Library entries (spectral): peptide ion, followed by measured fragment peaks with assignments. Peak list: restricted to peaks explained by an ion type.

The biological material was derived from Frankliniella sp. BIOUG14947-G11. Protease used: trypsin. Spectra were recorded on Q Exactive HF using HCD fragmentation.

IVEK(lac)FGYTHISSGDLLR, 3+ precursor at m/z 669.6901
110.071	13	immonium H
120.081	6	immonium F
136.075	11	immonium Y
173.128	6	internal-IS-CO
175.119	13	y1
185.165	100	a2
201.123	6	internal-IS
213.159	48	b2
229.118	5	internal-VE
251.150	4	internal-HI
312.155	23	internal-EK(lac)-H2O
330.165	23	internal-EK(lac)
342.202	7	b3
401.287	15	y3
405.212	4	internal-K(lac)FG
429.234	8	internal-VEK(lac)
499.274	12	y9(2+)
542.318	8	b4
549.797	10	y10(2+)
573.335	4	y5
574.290	3	b9(2+)
598.971	3	y15(3+)
631.328	10	y11(2+)
659.839	42	y12(2+)
724.370	7	y13-H2O(2+)
733.373	72	y13(2+)
747.397	68	y7
833.431	42	y14(2+)
860.482	32	y8
888.946	43	y15-H2O(2+)
897.953	78	y15(2+)
938.485	4	y16-H2O(2+)
947.487	27	y16(2+)
997.540	20	y9
1098.583	16	y10
1261.652	8	y11
1318.672	13	y12
1465.750	11	y13
Confidence: very likely